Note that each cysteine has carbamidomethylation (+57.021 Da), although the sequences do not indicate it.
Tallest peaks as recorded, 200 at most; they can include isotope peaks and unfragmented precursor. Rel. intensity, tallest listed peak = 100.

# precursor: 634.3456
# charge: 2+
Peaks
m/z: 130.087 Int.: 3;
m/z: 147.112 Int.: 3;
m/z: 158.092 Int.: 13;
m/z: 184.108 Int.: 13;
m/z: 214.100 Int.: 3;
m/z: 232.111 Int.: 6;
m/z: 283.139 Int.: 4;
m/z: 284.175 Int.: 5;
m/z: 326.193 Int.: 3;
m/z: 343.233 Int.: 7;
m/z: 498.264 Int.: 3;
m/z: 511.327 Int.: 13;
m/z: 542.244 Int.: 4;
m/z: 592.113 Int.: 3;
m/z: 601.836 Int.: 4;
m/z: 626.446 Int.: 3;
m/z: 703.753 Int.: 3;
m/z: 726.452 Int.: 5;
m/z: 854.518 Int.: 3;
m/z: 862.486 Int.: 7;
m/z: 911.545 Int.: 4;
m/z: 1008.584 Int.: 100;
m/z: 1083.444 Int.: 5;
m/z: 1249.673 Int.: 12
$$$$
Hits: {"QMPGQSKPAPVK": "99%"}
Theoretical neutral mass: 1266.6754 Da | Matched intensity: 66% | Backbone bonds with an ion: 7 of 11 | From protein: Bifunctional glutamate/proline--tRNA ligase (LOC113498448, A0A7E5W0U1) | Position in protein: 710-721 | Precursor neutral mass: 1266.677 Da
Marked peaks: 130.087 -> y1-NH3 | 147.112 -> y1 | 232.111 -> a2 | 283.139 -> int PGQ | 343.233 -> y3 | 511.327 -> y5 | 542.244 -> b5 | 726.452 -> y7 | 854.518 -> y8 | 911.545 -> y9 | 1008.584 -> y10

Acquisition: The study's record names Spodoptera frugiperda and Trichoplusia ni. Recorded for this sample: strain: High Five; material: cells; extract: tryptic peptides, high pH reversed-phase prefractionated; method: MaxQuant Andromeda peak list, HCD FTMS. The protease used was trypsin. Peaks come from MaxQuant's processed lists, in which most multiply charged fragments are given as 1+.